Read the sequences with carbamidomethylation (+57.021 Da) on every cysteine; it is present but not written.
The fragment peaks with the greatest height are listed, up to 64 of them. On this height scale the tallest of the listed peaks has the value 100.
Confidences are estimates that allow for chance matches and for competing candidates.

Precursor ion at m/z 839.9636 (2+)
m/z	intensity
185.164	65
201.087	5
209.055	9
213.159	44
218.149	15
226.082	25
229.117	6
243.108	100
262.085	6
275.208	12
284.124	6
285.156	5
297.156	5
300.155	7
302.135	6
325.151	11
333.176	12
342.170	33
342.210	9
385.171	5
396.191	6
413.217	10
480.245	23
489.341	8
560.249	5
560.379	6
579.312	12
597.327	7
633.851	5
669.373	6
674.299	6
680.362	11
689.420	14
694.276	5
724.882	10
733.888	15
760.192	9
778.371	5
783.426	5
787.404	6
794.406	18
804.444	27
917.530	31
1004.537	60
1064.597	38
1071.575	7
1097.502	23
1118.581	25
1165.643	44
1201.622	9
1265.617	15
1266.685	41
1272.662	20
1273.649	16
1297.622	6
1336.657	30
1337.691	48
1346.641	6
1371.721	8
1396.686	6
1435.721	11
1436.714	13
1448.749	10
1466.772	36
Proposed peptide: LVEATTFLDEATIKK [0.99]
Mods: none
Elemental formula: C76H127N17O25
Calculated monoisotopic mass: 1677.9189 Da
Explained intensity: 40%
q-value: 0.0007
Precursor neutral mass: 1677.913 Da
Peaks accounted for:
| m/z | ion |
|---|---|
| 275.21 | y2 |
| 489.34 | y4 |
| 560.38 | y5 |
| 689.42 | y6 |
| 804.44 | y7 |
| 917.53 | y8 |
| 1064.60 | y9 |
| 1165.64 | y10 |
| 1266.69 | y11 |
| 633.85 | y11 2+ |
| 669.37 | y12 2+ |
| 1466.77 | y13 |
| 733.89 | y13 2+ |
| 783.43 | y14 2+ |
| 213.16 | b2 |
| 1448.75 | y13-H2O |
| 724.88 | y13-H2O 2+ |
| 597.33 | b6-H2O |
| 185.16 | a2 |
| 284.12 | int. EAT-H2O |
| 300.16 | int. VEA |
| 302.14 | int. EAT |

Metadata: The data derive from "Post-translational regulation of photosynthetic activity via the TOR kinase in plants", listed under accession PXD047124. The sample was prepared from Nicotiana benthamiana. Sample conditions: material: leaf. Protease: trypsin. The measurements used Q Exactive as the mass spectrometer and HCD for fragmentation.